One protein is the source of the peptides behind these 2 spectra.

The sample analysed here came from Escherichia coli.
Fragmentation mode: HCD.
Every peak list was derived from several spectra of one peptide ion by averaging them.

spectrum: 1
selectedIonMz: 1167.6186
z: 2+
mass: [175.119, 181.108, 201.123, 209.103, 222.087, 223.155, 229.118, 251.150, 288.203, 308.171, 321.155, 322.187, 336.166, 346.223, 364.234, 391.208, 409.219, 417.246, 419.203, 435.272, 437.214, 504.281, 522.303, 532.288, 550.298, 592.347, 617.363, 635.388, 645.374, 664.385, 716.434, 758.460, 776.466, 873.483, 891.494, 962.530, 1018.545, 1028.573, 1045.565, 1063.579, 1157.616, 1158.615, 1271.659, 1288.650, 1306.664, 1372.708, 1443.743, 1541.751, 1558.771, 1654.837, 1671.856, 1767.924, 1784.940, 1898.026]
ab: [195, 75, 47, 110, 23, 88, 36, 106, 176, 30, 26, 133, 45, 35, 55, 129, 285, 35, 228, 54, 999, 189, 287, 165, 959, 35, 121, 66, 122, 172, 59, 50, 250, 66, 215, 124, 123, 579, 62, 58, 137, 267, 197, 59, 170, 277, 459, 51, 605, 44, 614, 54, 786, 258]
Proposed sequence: EVAHIIIDATNEPSQVISEIR
Match confidence: near certain
What each peak is: 175.119 y1, 181.108 internal AH-CO, 201.123 a2, 209.103 internal AH, 223.155 internal HI-CO, 229.118 b2, 251.150 internal HI, 288.203 y2, 308.171 internal VAH, 322.187 internal AHI, 364.234 internal HII, 409.219 a4, 417.246 y3, 419.203 b4-H2O, 435.272 internal AHII, 437.214 b4, 504.281 y4, 522.303 a5, 532.288 b10++, 550.298 b5, 617.363 y5, 645.374 b6-H2O, 716.434 y6, 758.460 b7-H2O, 776.466 b7, 873.483 b8-H2O, 891.494 b8, 962.530 b9, 1028.573 y9, 1045.565 b10-H2O, 1063.579 b10, 1157.616 y10, 1158.615 prec-H2O++, 1271.659 y11, 1288.650 b12-H2O, 1306.664 b12, 1372.708 y12, 1443.743 y13, 1541.751 y14-NH3, 1558.771 y14, 1654.837 y15-NH3, 1671.856 y15, 1767.924 y16-NH3, 1784.940 y16, 1898.026 y17

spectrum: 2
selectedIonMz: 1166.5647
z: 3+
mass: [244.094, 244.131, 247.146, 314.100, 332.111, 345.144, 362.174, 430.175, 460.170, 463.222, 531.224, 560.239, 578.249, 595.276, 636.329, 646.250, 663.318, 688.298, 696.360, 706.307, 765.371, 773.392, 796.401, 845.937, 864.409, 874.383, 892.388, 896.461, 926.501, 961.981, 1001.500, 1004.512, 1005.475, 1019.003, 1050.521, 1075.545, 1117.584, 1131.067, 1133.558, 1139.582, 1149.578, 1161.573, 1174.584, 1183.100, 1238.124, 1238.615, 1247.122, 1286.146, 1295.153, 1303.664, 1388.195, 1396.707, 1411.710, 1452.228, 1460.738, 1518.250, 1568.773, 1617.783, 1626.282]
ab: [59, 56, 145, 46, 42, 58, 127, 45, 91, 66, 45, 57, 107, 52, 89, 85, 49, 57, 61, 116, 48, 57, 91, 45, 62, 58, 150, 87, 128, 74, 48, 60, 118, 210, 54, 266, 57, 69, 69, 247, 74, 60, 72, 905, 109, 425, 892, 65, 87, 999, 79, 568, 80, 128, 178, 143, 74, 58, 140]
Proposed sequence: FVDTDQWLQSQLNMTVAEIVEREEWAGFR
Match confidence: near certain
What each peak is: 244.094 internal DQ, 247.146 b2, 314.100 internal DTD-H2O, 332.111 internal DTD, 345.144 internal TDQ, 362.174 b3, 430.175 internal DQW, 460.170 internal DTDQ, 463.222 b4, 531.224 internal TDQW, 560.239 b5-H2O, 578.249 b5, 636.329 y5, 688.298 b6-H2O, 696.360 y11++, 706.307 b6, 765.371 y6, 796.401 y13++, 845.937 y14++, 874.383 b7-H2O, 892.388 b7, 896.461 y15++, 961.981 y16++, 1005.475 b8, 1019.003 y17++, 1050.521 y8, 1075.545 y18++, 1131.067 y19-NH3++, 1139.582 y19++, 1174.584 y20-NH3++, 1183.100 y20++, 1238.124 y21-H2O++, 1238.615 y21-NH3++, 1247.122 y21++, 1295.153 y22-NH3++, 1303.664 y22++, 1388.195 y23-NH3++, 1396.707 y23++, 1452.228 y24-NH3++, 1460.738 y24++, 1518.250 y25++, 1568.773 y26++, 1617.783 y27-NH3++, 1626.282 y27++

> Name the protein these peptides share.
Shikimate kinase 2 (aroL, P0A6E1).

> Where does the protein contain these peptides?
FVDTDQWLQSQLNMTVAEIVEREEWAGFR (30-58), EVAHIIIDATNEPSQVISEIR (145-165).

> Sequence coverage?
Coverage 29% (50/174 residues).